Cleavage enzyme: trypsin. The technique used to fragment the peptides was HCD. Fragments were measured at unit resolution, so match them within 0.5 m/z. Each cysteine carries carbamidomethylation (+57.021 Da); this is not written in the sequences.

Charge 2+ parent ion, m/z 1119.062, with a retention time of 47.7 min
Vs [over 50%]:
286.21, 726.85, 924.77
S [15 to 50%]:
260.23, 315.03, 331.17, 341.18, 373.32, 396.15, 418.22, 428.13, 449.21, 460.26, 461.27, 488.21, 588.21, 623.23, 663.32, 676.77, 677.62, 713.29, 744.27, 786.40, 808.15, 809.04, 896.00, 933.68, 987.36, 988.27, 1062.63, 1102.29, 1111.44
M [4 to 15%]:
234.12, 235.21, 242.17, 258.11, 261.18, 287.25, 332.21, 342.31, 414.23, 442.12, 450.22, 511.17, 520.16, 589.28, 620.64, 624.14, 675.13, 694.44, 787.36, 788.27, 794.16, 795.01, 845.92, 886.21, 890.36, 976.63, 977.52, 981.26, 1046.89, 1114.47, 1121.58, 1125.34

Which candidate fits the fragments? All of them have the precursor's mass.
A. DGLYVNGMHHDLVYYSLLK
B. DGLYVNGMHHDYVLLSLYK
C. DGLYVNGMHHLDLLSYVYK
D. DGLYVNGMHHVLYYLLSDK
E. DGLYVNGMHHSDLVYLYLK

DGLYVNGMHHDLVYYSLLK, option A.

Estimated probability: 99%
Labelled peaks: y2-H2O 242.17, a3 258.11, y2 260.23, b3 286.21, y3 373.32, b4 449.21, y4 460.26, y11²⁺ 694.44, y6 786.40, y6 isotope 787.36, b14²⁺ 808.15, y16²⁺ 976.63, b9 987.36